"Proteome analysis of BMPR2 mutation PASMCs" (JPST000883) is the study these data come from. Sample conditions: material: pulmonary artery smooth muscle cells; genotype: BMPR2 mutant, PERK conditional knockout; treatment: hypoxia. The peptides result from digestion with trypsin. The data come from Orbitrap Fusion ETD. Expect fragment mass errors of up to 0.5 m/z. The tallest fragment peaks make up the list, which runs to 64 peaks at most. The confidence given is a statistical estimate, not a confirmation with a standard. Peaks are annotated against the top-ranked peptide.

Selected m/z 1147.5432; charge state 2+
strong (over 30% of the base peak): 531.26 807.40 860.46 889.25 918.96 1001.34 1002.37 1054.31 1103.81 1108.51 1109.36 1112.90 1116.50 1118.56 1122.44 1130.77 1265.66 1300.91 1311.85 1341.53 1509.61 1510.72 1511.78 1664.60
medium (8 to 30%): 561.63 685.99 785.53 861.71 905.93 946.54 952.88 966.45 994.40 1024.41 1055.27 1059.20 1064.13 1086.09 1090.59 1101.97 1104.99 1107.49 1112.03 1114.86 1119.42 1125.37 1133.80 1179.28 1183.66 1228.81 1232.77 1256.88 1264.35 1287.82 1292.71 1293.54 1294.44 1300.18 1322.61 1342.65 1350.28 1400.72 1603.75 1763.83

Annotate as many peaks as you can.
531.26 = y5, 1001.34 = y9, 1116.50 = y10, 1341.53 = y13, 1509.61 = y15, 889.25 = y18^2, 946.54 = y19^2, 1054.31 = y21^2, 1112.03 = y22^2, 1664.60 = b17, 1763.83 = b18, 966.45 = b20^2, 1342.65 = y13 M+1, 1510.72 = y15 M+1

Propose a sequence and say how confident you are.
ADTDDAPVPAPAGDQKDVPASEK
Confidence in the match: 99%

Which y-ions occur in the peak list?
y5, y9, y10, y13, y15, y18, y19, y21 and y22.